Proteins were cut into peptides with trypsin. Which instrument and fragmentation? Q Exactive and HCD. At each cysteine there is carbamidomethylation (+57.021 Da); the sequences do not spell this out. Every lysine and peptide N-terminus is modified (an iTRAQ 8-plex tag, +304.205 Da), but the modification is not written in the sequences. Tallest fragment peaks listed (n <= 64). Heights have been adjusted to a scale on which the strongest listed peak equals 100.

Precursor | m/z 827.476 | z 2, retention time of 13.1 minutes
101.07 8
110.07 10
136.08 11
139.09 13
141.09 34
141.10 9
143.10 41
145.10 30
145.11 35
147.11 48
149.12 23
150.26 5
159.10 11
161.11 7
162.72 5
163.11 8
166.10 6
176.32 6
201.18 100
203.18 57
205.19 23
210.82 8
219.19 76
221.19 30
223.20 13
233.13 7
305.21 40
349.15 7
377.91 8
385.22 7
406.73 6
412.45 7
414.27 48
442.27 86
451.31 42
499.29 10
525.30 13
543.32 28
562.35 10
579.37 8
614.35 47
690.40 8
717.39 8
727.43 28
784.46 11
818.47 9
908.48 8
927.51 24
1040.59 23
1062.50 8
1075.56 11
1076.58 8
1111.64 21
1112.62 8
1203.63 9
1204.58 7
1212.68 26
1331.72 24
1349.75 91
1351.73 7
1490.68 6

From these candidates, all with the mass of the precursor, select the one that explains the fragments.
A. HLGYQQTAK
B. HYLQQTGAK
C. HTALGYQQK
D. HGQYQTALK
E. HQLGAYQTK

HTALGYQQK, choice C.

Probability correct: 0.99
Fragment matches:
ion	m/z
b1	442.27
a1	414.27
b3	614.35
y1	451.31
cleaved tag	305.21
b2	543.32
b4	727.43
y8	1212.68
y5	927.51
y6	1040.59
y7	1111.64
b2-18	525.30
imm. Y	136.08
b5	784.46
imm. H	110.07
y2-17	562.35
b8	1203.63
parent-18^2+	818.47
y2	579.37
y3-17	690.40
imm. Q	101.07
int(GYQ)	349.15